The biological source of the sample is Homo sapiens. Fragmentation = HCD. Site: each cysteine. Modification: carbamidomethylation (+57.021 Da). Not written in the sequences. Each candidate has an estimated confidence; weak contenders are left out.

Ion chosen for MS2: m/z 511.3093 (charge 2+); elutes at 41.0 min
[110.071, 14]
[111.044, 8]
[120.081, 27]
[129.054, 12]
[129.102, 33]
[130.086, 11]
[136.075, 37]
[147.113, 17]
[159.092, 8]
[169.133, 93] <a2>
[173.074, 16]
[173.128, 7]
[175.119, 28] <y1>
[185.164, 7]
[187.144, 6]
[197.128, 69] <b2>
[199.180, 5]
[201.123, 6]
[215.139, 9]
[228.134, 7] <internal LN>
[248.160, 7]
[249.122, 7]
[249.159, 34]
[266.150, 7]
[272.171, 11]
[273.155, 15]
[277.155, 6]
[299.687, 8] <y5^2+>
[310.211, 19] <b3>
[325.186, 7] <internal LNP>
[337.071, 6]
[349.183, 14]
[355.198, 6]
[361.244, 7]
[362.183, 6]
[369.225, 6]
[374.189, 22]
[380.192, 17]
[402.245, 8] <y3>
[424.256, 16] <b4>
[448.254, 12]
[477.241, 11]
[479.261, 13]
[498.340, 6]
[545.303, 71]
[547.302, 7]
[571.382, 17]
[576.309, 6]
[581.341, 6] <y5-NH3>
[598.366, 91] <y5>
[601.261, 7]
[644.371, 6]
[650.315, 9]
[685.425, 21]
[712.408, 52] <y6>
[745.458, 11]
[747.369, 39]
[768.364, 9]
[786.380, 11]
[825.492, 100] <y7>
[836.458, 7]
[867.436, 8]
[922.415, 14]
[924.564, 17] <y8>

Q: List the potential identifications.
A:
  PVLNPVLNR, probability 0.99